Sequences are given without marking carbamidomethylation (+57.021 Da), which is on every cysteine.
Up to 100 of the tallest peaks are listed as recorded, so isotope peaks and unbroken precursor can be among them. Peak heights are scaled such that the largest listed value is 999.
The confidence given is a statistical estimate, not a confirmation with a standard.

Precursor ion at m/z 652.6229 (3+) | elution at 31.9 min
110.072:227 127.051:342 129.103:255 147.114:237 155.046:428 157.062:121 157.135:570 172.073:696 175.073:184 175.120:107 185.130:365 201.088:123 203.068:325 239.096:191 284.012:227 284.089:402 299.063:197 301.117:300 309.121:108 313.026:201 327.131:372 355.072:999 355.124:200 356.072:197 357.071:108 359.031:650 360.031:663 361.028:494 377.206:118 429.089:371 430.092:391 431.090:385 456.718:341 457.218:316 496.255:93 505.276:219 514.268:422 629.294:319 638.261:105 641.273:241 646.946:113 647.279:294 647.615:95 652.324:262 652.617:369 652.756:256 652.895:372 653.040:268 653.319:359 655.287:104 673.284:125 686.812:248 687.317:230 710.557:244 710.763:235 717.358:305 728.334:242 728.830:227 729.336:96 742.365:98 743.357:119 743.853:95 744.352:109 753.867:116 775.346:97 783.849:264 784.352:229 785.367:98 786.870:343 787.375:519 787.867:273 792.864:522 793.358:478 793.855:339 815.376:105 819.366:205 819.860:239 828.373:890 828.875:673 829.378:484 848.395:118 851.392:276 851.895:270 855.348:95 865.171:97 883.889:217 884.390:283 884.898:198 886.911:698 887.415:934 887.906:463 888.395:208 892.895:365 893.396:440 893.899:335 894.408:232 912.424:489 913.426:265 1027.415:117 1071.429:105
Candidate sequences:
1) GNEAEEREEPWDHTEK [99%]
Modified residues: none
Theoretical neutral mass: 1954.8293 Da
Error: +9.0 ppm
Fragment ions:
y1	147.11
y3	377.21
y4	514.27
y5	629.29
y6	815.38
y7	912.42
y7 2+	456.72
y11 2+	728.33
y13 2+	828.37
y14 2+	892.90
b2	172.07
b3	301.12
y1-H2O	129.10
y4-H2O	496.26
y12-H2O 2+	783.85
y13-H2O 2+	819.37
y13-NH3 2+	819.86
y14-H2O 2+	883.89
y14-NH3 2+	884.39
b2-NH3	155.05
b3-NH3	284.09
b4-NH3	355.12
b11-H2O 2+	655.29
parent-NH3 3+	646.95
parent 3+	652.62
imm(H)	110.07
y7 2+ iso1	457.22
y11 2+ iso1	728.83
y11 2+ iso2	729.34
y12-H2O 2+ iso1	784.35
y13 2+ iso1	828.88
y13 2+ iso2	829.38
y14-NH3 2+ iso1	884.90
y14 2+ iso1	893.40
y14 2+ iso2	893.90
y14 2+ iso3	894.41
y7 iso1	913.43

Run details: Organism of origin: Homo sapiens. The spectra were recorded with HCD fragmentation.